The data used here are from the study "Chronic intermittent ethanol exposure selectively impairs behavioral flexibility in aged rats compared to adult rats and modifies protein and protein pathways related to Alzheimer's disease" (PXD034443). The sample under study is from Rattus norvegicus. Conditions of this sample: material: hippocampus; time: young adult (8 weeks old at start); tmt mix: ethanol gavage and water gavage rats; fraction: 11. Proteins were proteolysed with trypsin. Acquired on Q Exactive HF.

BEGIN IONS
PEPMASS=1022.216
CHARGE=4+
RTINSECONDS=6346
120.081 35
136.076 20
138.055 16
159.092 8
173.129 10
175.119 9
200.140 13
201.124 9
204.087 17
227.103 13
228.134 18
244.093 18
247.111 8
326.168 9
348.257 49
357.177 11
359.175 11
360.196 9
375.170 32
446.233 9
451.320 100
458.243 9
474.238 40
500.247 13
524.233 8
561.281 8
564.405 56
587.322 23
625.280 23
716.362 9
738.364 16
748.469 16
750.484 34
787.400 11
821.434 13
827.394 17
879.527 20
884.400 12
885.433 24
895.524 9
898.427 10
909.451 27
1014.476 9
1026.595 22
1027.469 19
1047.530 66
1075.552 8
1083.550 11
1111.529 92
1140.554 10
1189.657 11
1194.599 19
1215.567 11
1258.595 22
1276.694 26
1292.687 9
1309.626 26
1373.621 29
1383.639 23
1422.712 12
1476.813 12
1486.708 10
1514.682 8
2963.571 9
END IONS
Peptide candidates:
  SLGQNPTEAELQDMINEVDADGNGTIDFPEFLTMM[Oxidation]AR - 0.50
  SLGQNPTEAELQDMINEVDADGNGTIDFPEFLTM[Oxidation]MAR - 0.50
Measured neutral mass: 4084.835 Da
Identified fragments for the leading candidate: 120.081 -> imm(F), 173.129 -> a(2), 175.119 -> y(1), 201.124 -> b(2), 244.093 -> int ADG, 357.177 -> int LQD, 359.175 -> int MIN, 500.247 -> b(5), 524.233 -> y(4), 561.281 -> y(5)-CH4SO, 625.280 -> y(5), 738.364 -> y(6), 821.434 -> y(7)-CH4SO, 827.394 -> b(8), 885.433 -> y(7), 898.427 -> b(9), 1014.476 -> y(8), 1027.469 -> b(10), 1047.530 -> y(9)-CH4SO, 1111.529 -> y(9), 1140.554 -> b(11), 1194.599 -> y(10)-CH4SO, 1258.595 -> y(10), 1309.626 -> y(11)-CH4SO, 1373.621 -> y(11), 1383.639 -> b(13), 1422.712 -> y(12)-CH4SO, 1486.708 -> y(12), 1514.682 -> b(14)